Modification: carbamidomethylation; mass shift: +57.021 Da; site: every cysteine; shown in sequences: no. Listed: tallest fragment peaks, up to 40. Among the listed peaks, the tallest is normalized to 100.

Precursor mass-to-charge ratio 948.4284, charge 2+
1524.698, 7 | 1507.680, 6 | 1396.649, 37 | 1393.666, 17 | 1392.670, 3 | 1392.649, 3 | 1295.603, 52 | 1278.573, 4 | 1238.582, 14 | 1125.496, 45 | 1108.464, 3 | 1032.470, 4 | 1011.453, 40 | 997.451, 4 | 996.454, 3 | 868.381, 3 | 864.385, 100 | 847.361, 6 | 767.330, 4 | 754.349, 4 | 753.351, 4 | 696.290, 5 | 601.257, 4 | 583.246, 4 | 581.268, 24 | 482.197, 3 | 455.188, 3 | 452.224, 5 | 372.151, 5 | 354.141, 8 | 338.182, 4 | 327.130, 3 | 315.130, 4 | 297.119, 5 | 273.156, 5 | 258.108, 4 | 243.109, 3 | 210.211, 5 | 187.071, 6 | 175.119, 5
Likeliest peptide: GGAGEQTGLNFPADENYR, 0.99
Mods: none
Calculated mass: 1894.8446 Da
Precursor error: -1.2 ppm
Source protein: Peptidase (NVIE_000010, A0A060HLW8)
Residues: 403-420
Protein's organism: Nitrososphaera viennensis
Neutral mass: 1894.842 Da
Stretches of unproven order: G1-G4
Peaks accounted for:
y7	864.39
y11	1295.60
y9	1125.50
y8	1011.45
y12	1396.65
y4	581.27
y10	1238.58
b5-H2O	354.14
y13	1524.70
GE internal	187.07
y13-NH3	1507.68
y7-NH3	847.36
b5	372.15
y3	452.22
GEQ-H2O internal	297.12
y5	696.29
y1	175.12
GEQ internal	315.13
y6	767.33
b7	601.26
b9-H2O	753.35
y2	338.18
b11	1032.47
y11-NH3	1278.57
b7-H2O	583.25
EQ internal	258.11
b4	243.11
b6-H2O	482.20
y9-NH3	1108.46
b10-NH3	868.38

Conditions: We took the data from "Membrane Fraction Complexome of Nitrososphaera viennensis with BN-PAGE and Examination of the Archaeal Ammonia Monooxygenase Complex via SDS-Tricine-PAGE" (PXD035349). The sample is from Nitrososphaera viennensis EN76. The sample: strain: EN76; material: membrane fraction; medium: freshwater medium with ammonium chloride and pyruvate; setting: continuous bioreactor culture; extract: n-dodecyl-beta-D-maltoside solubilised membrane proteins, gel bands. Digestion enzyme: trypsin. For these measurements the instrument was Q Exactive HF. Peaks come from MaxQuant's processed lists, in which most multiply charged fragments are given as 1+.